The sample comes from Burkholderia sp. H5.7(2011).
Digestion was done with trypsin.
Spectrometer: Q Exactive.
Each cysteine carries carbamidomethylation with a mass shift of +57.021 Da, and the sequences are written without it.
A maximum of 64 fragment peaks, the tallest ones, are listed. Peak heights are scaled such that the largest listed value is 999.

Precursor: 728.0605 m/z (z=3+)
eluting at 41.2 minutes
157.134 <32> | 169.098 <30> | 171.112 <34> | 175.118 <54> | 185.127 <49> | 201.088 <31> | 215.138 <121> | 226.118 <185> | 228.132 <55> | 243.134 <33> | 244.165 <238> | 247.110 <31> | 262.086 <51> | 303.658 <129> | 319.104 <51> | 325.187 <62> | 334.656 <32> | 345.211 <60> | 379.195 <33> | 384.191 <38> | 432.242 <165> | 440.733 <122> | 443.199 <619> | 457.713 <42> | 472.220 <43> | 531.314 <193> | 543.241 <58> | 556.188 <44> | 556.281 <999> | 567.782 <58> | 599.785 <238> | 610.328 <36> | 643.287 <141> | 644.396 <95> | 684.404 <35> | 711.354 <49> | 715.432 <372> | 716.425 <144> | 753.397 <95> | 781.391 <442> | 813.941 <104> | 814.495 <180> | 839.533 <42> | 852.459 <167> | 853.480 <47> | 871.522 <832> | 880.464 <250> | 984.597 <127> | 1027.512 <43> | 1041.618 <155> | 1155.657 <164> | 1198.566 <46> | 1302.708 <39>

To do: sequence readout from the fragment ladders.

For precursor m/z 728.0605 and charge 3+: neutral mass 2181.160 Da.

Beginning at water plus a proton (19.018), read the y ions from the C-terminus:
y2 244.165: +225.147 = a gap, perhaps K + P
y3 345.211: +101.046 = T
y4 432.242: +87.031 = S
y5 531.314: +99.072 = V
y6 644.396: +113.082 = L/I
y7 715.432: +71.036 = A
y8 814.495: +99.063 = V
y9 871.522: +57.027 = G
y10 984.597: +113.075 = L/I
y11 1041.618: +57.021 = G
y12 1155.657: +114.039 = N
y13 1302.708: +147.051 = M(+15.99)
Last y -> MH+ (whole peptide): 879.46 = an unassigned stretch

b ladder as read from the N-terminus, with a proton (1.007) as the base:
b 443.199: +442.192 = an unassigned stretch
b 556.281: +113.082 = L/I
b 781.391: +225.110 = a gap, perhaps P + Q
b 880.464: +99.073 = V
b 1027.512: +147.048 = M(+15.99)
b 1198.566: +171.054 = a gap, perhaps G + N

Sequence with mass gaps: <442.192>L<225.110>VM(+15.99)NGLGVALVST<225.147>. Any L could be I.

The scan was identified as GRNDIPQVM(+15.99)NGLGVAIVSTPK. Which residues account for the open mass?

442.192 = GRND (calculated 442.192)
225.110 = PQ (calculated 225.111)
225.147 = PK (calculated 225.148)
Peptide mass: 2181.158 Da (calculated).

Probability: 99%
Explained peaks: 157.134 [int(AI-CO)] | 171.112 [int(GL)] | 185.127 [int(AI)] | 226.118 [int(PQ)] | 228.132 [int(QV)] | 244.165 [y2] | 247.110 [int(VM(+15.99))] | 262.086 [int(M(+15.99)N)] | 319.104 [int(M(+15.99)NG)] | 325.187 [int(PQV)] | 345.211 [y3] | 432.242 [y4] | 440.733 [b8 2+] | 443.199 [b4] | 472.220 [int(PQVM(+15.99))] | 531.314 [y5] | 556.281 [b5] | 599.785 [b11 2+] | 643.287 [int(PQVM(+15.99)NG)] | 644.396 [y6] | 715.432 [y7] | 753.397 [a7] | 781.391 [b7] | 813.941 [y16 2+] | 814.495 [y8] | 871.522 [y9] | 880.464 [b8] | 984.597 [y10] | 1027.512 [b9] | 1041.618 [y11] | 1155.657 [y12] | 1198.566 [b11] | 1302.708 [y13]